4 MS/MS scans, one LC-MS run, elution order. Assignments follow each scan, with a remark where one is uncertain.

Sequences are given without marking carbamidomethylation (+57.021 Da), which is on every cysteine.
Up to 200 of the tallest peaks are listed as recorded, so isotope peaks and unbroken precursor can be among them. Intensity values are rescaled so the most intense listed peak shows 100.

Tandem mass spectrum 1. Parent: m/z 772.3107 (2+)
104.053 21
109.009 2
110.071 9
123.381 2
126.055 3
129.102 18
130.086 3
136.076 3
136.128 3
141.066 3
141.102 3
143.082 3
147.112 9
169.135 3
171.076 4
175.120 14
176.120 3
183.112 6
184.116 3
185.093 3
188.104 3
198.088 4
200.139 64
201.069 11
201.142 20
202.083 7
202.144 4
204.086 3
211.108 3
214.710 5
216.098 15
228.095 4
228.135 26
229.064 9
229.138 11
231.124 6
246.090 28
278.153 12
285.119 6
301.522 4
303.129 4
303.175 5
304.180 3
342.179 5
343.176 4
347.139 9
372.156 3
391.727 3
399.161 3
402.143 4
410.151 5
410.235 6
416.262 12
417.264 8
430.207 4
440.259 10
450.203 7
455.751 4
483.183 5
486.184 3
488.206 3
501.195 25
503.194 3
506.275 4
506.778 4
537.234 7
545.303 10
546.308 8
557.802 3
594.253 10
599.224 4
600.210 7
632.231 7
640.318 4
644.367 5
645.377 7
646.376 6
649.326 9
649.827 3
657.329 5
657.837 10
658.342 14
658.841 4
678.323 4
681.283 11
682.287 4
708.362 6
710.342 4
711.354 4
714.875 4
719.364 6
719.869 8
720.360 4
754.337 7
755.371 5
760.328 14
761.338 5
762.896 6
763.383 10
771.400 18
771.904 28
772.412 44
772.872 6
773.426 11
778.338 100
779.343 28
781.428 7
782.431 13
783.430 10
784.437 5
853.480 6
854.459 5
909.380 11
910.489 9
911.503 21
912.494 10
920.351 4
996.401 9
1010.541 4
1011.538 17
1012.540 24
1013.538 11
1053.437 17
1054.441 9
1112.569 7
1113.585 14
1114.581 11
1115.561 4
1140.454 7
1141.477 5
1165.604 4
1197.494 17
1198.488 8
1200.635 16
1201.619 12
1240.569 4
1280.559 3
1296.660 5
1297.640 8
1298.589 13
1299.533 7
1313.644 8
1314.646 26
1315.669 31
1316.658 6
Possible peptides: none found
Neutral mass: 1542.607 Da

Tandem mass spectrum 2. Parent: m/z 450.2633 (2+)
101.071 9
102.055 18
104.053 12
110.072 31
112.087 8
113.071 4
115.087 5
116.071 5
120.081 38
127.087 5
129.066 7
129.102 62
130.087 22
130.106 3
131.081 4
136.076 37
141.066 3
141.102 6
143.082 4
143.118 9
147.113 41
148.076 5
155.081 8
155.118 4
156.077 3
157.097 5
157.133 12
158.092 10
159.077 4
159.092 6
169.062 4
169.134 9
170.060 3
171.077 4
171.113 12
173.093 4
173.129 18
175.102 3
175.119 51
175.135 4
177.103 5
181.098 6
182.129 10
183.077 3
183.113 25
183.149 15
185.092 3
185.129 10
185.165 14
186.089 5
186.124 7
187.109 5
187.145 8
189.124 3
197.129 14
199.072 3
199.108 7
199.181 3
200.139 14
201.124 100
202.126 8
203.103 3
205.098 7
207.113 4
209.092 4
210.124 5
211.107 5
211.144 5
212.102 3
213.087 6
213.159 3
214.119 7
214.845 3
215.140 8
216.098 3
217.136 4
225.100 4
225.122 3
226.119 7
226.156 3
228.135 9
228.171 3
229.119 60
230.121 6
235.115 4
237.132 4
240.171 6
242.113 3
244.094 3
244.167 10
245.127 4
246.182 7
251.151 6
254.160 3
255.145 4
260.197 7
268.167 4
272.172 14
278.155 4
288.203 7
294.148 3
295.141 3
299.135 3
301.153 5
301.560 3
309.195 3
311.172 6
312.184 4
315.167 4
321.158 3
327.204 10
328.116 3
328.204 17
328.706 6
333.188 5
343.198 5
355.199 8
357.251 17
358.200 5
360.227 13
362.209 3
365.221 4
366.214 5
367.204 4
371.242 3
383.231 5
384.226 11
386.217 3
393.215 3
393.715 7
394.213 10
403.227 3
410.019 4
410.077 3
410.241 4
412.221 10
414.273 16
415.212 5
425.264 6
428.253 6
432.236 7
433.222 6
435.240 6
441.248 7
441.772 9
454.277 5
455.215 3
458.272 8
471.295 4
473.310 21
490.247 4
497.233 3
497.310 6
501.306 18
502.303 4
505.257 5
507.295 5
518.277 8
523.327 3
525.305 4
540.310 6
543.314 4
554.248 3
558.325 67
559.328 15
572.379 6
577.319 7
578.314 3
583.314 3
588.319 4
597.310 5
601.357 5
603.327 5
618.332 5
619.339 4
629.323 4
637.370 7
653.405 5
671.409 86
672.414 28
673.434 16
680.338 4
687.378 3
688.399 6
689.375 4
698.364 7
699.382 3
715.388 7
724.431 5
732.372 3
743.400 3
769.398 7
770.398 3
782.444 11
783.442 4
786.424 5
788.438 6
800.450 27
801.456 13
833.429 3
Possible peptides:
* VEIGSGPIK (99%)
Theoretical neutral mass: 898.5124 Da
Mass error: -0.4 ppm
Neutral mass: 898.512 Da
Explained peaks:
201.124,a2
671.409,y7
558.325,y6
129.102,y1-H2O
229.119,b2
147.113,y1
672.414,y7 13C
800.450,y8
130.087,y1-NH3
102.055,E immonium
501.306,y5
357.251,y3
414.273,y4
559.328,y6 13C
801.456,y8 13C
782.444,y8-H2O
327.204,y7-H2O^2+
355.199,SGPI internal
202.126,a2 13C
260.197,y2
230.121,b2 13C
540.310,y6-H2O
211.107,b2-H2O
653.405,y7-H2O
783.442,y8-H2O 13C
268.167,GPI internal
315.167,IGSG internal
299.135,GSGP internal
130.106,y1-H2O 13C
242.113,SGP internal

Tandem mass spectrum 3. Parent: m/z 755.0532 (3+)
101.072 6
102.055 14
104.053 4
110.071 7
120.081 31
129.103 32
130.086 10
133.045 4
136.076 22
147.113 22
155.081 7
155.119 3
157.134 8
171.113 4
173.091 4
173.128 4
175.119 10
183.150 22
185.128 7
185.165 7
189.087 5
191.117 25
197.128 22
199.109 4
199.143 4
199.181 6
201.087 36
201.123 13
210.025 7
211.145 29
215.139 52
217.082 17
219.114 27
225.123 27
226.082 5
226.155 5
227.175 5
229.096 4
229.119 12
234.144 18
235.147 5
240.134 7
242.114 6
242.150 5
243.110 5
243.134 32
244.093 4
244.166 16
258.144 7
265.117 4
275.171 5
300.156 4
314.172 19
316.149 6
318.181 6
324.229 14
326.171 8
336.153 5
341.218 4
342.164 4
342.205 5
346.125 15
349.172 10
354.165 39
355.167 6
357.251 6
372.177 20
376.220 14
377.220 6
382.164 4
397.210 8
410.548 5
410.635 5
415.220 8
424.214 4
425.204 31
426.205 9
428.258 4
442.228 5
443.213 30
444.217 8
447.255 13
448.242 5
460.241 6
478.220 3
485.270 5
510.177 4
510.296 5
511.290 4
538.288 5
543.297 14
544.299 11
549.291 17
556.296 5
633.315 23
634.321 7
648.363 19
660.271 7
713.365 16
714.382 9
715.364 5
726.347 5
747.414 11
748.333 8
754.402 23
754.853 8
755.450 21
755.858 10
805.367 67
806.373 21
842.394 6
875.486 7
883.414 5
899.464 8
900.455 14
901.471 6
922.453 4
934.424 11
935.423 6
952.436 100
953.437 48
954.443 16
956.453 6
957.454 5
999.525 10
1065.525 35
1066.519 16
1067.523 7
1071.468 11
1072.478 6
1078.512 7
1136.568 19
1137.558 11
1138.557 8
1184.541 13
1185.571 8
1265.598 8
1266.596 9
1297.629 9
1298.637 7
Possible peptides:
* AFVELVEKEDNNGAVVTVDSK (99%)
Theoretical neutral mass: 2262.1380 Da
Mass error: -0.1 ppm
Neutral mass: 2262.138 Da
Explained peaks:
129.103,y1-H2O
120.081,F immonium
219.114,b2
191.117,a2
147.113,y1
648.363,y6
234.144,y2
549.291,y5
900.455,y17-NH3^2+
102.055,E immonium
747.414,y7
349.172,y3
130.086,y1-NH3
899.464,b17-H2O^2+
875.486,y9
318.181,b3
448.242,y4
235.147,y2 13C

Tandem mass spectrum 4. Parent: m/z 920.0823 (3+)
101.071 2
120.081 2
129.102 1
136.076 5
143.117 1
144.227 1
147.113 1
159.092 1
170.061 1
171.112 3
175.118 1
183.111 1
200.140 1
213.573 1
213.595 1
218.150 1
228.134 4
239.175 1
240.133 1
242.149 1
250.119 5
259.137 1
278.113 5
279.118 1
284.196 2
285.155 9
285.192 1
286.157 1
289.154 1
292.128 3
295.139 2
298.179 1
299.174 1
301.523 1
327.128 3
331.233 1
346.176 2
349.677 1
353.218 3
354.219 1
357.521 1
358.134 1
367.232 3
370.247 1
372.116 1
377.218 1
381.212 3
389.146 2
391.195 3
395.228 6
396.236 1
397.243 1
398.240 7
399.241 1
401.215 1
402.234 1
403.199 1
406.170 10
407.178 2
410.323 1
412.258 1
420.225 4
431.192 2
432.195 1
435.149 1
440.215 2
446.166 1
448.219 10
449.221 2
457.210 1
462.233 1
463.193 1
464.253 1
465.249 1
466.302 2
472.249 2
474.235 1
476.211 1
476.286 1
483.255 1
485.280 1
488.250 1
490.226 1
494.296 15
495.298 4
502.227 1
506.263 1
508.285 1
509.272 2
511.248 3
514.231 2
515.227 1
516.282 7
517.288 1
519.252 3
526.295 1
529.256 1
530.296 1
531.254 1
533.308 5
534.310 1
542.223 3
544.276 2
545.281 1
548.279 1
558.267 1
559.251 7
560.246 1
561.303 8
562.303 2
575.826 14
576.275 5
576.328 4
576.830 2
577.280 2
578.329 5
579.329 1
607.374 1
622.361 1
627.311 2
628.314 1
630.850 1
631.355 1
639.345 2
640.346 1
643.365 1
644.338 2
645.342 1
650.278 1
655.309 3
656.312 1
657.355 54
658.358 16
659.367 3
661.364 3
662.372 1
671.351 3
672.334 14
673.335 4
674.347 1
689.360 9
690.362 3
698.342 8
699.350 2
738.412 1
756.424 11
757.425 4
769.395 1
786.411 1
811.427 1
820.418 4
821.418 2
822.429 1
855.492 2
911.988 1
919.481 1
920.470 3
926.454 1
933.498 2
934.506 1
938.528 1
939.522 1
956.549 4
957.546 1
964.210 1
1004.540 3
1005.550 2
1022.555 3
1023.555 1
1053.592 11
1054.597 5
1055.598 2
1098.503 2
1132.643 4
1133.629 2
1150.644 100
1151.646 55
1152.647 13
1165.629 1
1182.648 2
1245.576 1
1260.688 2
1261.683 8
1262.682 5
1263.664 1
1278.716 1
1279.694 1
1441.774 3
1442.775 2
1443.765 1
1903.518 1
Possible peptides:
* ENNITKDDGSFYEFGDDIPEAPER (40%)
Neutral mass: 2757.225 Da
Explained peaks:
698.342,y6
136.076,Y immonium
120.081,F immonium
699.350,y6 13C
472.249,y4
1098.503,y10
811.427,y7
401.215,y3
175.118,y1
926.454,y8
1245.576,y11
349.677,y6^2+
358.134,b3
Likely also present: IGINYQPPTVVPGGDLAK, 2+, precursor 920.00. Ions: y1 147.113, b2 171.112, y2 218.150, b3 284.196, y3 331.233, b4 398.240, b5 561.303, y7 657.355, b6 689.360, y8 756.424, b7 786.411, y9 855.492, y11 1053.592, y12 1150.644, b11 1182.648, b12 1279.694

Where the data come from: This sample is of Dreissena rostriformis bugensis origin. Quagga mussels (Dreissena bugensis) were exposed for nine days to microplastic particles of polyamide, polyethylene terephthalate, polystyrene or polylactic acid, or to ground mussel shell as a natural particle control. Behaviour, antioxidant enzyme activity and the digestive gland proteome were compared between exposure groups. The sample: material: digestive gland. Enzyme used for proteolysis: trypsin. The instrument used was Q Exactive HF-X.